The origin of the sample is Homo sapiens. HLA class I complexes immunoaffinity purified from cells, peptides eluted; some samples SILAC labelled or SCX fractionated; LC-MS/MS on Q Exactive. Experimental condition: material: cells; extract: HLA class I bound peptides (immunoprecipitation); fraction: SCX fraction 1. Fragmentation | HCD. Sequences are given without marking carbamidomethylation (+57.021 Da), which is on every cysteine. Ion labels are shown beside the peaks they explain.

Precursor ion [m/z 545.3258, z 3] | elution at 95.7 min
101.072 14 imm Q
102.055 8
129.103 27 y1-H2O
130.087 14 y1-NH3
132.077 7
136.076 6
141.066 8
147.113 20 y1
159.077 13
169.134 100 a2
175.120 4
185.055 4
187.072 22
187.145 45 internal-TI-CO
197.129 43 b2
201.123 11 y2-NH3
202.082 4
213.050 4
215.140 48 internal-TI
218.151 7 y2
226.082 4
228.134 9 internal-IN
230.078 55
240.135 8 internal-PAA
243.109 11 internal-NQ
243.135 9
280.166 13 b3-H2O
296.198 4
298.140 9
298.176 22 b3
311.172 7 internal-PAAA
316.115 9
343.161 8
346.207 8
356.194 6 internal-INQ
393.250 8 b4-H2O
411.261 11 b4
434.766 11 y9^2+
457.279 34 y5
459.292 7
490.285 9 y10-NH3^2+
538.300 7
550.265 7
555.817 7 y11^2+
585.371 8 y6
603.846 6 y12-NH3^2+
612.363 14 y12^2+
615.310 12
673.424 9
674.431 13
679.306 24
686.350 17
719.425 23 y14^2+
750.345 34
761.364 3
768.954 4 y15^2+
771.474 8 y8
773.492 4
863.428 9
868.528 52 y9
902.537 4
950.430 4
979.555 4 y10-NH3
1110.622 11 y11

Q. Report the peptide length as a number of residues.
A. It has 16 residues.

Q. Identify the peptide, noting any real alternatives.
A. PVTIINQPSVKPAAAK [very strong, 99%]

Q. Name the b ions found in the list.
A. b2, b3 and b4.